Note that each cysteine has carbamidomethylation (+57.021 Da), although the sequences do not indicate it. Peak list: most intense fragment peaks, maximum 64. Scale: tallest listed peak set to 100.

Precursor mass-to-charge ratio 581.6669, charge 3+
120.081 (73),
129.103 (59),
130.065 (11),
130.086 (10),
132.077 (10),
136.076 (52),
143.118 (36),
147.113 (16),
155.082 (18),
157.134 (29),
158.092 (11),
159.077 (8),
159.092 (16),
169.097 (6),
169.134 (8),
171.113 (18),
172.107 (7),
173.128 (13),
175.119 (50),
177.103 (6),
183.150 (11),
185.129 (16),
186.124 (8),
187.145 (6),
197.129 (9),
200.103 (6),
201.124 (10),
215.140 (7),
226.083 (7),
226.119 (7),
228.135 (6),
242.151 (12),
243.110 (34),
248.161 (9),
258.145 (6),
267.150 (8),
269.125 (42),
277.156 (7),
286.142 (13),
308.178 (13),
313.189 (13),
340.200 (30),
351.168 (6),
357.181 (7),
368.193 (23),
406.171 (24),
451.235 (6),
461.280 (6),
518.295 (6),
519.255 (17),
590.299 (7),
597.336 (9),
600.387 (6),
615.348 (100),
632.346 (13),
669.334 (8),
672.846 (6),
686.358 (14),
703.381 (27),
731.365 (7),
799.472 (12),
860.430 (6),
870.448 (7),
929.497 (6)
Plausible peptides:
1. NQYLIALQALPGNVTK, probability 99%
Molecular formula: C79H131N21O23
Theoretical neutral mass: 1741.9727 Da
Intensity explained: 48%
Cleavages seen: 11 of 15
From protein: Lipoprotein (NITMOv2_3711, A0A0K2GGL1)
Precursor neutral mass: 1741.979 Da
Marked peaks:
y1-H2O 129.103
y1-NH3 130.086
Imm-Y 136.076
y1 147.113
b2-NH3 226.083
b2 243.110
y2 248.161
internal-PGN 269.125
y6^2 308.178
internal-ALQ 313.189
internal-PGNV 368.193
b3 406.171
y4 461.280
y5 518.295
b4 519.255
y6-H2O 597.336
y6 615.348
b5 632.346
b6-NH3 686.358
b6 703.381
y8 799.472

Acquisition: Species: Nitrospira moscoviensis. Digestion: trypsin. Spectra were acquired on Q Exactive.